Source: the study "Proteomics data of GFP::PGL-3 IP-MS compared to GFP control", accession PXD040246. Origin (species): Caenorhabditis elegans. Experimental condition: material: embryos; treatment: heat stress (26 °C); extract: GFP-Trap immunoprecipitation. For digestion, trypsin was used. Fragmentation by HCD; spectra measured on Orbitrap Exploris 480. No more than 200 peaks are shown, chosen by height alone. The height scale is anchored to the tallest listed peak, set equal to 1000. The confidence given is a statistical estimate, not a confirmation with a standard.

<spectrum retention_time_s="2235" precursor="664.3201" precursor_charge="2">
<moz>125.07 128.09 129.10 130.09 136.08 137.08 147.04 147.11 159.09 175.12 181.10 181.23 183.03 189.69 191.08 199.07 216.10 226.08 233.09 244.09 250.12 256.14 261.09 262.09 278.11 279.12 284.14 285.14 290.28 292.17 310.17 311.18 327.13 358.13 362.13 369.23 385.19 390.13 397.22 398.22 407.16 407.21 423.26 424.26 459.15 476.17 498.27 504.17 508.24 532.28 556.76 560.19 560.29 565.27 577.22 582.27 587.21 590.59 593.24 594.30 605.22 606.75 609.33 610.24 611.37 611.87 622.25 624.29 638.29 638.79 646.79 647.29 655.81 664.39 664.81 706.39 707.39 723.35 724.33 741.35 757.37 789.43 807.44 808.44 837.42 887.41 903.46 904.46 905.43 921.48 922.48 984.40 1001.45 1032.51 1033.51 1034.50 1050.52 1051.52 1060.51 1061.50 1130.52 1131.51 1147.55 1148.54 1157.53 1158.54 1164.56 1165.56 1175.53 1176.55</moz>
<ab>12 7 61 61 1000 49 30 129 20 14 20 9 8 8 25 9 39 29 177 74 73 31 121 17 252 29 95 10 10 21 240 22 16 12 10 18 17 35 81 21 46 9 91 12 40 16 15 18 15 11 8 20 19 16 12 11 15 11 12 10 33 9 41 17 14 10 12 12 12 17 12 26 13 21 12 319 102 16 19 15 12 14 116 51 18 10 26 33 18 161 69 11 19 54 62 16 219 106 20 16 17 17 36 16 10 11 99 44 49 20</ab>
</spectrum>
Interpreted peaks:
147.11 y1+ +K
310.17 y2+ +Y
423.26 y3+ +I
609.33 y4+ +W
706.39 y5+ +P
807.44 y6+ +T
921.48 y7+ +N
1050.52 y8+ +E
1164.56 y9+ +N
278.11 b2+ +YN
407.16 b3+ +E
622.25 b5+ +NT
129.10 y1-H2O+
130.09 y1-NH3+
292.17 y2-H2O+
903.46 y7-H2O+
904.46 y7-NH3+
1032.51 y8-H2O+
1147.55 y9-NH3+
261.09 b2-NH3+
390.13 b3-NH3+
504.17 b4-NH3+
605.22 b5-NH3+
250.12 a2+
216.10 internal NT
226.08 internal NE-H2O
244.09 internal NE
256.14 internal PW-CO
284.14 internal PW
358.13 internal NEN
397.22 internal PWI
498.27 internal TPWI
560.29 internal PWIY
136.08 Imm-Y
159.09 Imm-W
137.08 Imm-Y isotope
262.09 b2-NH3+ isotope
279.12 b2+ isotope
285.14 internal PW isotope
311.18 y2+ isotope
398.22 internal PWI isotope
707.39 y5+ isotope
808.44 y6+ isotope
922.48 y7+ isotope
1051.52 y8+ isotope
1148.54 y9-NH3+ isotope
1165.56 y9+ isotope
Sequence: YNENTPWIYK - high, 99%
Molecular formula: C63H86N14O18
Theoretical neutral mass: 1326.6245 Da
Explained intensity: 78%
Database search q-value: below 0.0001
Measured neutral mass: 1326.626 Da
Stretches of unproven order: none